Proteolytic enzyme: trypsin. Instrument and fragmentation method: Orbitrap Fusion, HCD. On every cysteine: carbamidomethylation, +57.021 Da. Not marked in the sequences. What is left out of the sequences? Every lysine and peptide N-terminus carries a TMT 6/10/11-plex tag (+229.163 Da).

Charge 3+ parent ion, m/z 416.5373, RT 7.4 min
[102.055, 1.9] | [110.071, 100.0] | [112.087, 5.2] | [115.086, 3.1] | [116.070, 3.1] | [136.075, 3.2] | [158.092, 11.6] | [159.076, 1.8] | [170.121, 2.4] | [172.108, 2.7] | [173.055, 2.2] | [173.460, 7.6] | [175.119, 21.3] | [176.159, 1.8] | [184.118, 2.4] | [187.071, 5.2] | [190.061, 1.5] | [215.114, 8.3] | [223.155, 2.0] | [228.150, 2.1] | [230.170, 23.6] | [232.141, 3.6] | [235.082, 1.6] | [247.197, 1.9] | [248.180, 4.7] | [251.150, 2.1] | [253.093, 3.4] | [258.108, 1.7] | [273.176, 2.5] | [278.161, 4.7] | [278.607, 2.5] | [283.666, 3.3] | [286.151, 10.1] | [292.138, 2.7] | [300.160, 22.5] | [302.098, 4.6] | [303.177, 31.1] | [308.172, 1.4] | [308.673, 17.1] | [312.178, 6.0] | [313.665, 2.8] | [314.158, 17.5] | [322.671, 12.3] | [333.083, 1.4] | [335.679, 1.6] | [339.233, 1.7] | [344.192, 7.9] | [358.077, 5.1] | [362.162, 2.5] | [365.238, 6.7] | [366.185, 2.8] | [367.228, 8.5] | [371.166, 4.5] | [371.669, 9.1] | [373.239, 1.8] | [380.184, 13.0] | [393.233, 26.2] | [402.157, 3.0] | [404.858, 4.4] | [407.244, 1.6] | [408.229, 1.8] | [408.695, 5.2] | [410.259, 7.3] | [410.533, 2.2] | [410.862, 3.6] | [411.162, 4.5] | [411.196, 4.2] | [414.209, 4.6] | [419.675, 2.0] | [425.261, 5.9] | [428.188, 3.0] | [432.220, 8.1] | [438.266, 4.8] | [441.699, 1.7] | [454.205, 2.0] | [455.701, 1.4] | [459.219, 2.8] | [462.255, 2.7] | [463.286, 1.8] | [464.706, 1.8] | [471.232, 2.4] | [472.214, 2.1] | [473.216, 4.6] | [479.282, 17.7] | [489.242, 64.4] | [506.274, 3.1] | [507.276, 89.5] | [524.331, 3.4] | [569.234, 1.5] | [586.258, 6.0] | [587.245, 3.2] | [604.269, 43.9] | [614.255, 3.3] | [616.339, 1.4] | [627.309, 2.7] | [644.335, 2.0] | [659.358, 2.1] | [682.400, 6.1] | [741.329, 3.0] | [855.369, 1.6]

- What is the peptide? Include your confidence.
  YNHDGEAGR, probability 99%

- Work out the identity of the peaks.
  {"H immonium": 110.071, "b2": 507.276, "y5": 489.242, "y6": 604.269, "y3": 303.177, "b1": 393.233, "cleaved tag": 230.170, "y1": 175.119, "a2": 479.282, "b3-NH3^2+": 314.158, "b4^2+": 380.184, "b3^2+": 322.671, "y1-NH3": 158.092, "y3-NH3": 286.151, "b4-NH3^2+": 371.669, "y2-NH3": 215.114, "y4": 432.220, "a1": 365.238, "y6-H2O": 586.258, "b5^2+": 408.695, "GE internal": 187.071, "R-NH3 immonium": 112.087, "DGE internal": 302.098, "b6^2+": 473.216, "y4-H2O": 414.209, "y7^2+": 371.166, "p-NH3^3+ isotope": 411.196, "p-NH3^3+": 410.862, "y2": 232.141, "HD internal": 253.093, "y6-NH3": 587.245, "Y immonium": 136.075, "y8^2+": 428.188, "y7": 741.329, "b3-H2O^2+": 313.665, "b3-NH3": 627.309, "y7-H2O^2+": 362.162, "y5-H2O": 471.232, "DG internal": 173.055, "p-H2O^3+": 410.533, "y5-NH3": 472.214, "y8-NH3^2+": 419.675, "b3": 644.335, "E immonium": 102.055, "b6-NH3^2+": 464.706, "GE-CO internal": 159.076, "GEA internal": 258.108, "y8": 855.369, "a3": 616.339}